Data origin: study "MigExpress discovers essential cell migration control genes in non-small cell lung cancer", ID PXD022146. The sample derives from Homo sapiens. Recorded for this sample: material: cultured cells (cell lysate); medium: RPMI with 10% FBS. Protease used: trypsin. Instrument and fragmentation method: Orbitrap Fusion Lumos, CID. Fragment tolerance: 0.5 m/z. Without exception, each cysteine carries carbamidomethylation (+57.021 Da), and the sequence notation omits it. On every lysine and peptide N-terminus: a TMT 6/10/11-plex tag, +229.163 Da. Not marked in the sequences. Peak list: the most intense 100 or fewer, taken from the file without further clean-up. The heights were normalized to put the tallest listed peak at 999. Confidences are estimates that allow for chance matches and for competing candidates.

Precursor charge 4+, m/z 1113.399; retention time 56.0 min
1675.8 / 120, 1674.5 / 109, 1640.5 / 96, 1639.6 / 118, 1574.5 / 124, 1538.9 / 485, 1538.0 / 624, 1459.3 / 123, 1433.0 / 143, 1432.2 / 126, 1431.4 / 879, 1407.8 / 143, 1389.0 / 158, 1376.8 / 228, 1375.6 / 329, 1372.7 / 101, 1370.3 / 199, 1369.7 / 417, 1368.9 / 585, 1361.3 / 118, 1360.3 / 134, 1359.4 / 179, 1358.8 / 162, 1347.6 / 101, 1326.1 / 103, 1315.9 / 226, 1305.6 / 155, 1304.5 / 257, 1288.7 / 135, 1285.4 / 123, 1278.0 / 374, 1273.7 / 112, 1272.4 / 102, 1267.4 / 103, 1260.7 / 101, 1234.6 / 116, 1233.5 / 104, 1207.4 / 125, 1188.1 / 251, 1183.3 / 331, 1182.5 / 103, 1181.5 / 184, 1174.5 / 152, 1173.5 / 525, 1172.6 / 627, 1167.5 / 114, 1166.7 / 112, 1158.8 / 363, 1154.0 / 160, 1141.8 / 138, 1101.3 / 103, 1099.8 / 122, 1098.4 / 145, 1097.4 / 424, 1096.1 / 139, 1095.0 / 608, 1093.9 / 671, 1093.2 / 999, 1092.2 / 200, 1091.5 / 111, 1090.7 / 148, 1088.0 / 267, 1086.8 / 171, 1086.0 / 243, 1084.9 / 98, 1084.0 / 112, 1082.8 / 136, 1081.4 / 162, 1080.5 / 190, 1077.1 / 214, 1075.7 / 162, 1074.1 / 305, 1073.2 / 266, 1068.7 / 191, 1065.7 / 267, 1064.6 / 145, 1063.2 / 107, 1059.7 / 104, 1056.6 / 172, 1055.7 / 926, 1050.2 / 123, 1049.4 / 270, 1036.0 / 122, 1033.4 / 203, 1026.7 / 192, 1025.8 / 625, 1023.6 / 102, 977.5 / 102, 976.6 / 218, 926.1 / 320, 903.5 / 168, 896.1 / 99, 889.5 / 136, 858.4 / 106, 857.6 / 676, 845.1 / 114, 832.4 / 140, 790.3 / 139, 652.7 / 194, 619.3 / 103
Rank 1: LYIGNLSENAAPSDLESIFKDAKIPVSGPFLVK with an M+1 precursor - 85%
Mods: only the fixed ones | Chemical formula: C195[13C]16H338N42[15N]4O57 | Calculated monoisotopic mass: 4448.5382 Da | Backbone bonds with an ion: 15 of 32 | Organism: Homo sapiens | Neutral mass: 4449.567 Da (M+1 peak)
Assigned peaks: b3 = 619.3 | b5 = 790.3 | y5 = 832.4 | y12 2+ = 857.6 | y6 = 889.5 | b6 = 903.5 | y19 3+ = 926.1 | y7 = 976.6 | y7 13C = 977.5 | y22 3+ = 1025.8 | b23 3+ = 1055.7 | y8 = 1075.7 | b24 3+ = 1093.2 | b26 3+ = 1158.8 | y9 = 1172.6 | y9 13C = 1173.5 | y27 3+ = 1183.3 | b9 = 1233.5 | y17 2+ = 1267.4 | y30 3+ = 1278.0 | b10 = 1304.5 | b10 13C = 1305.6 | b21 2+ = 1368.9 | b11 = 1375.6 | b11 13C = 1376.8 | y22 2+ = 1538.0 | b24 2+ = 1639.6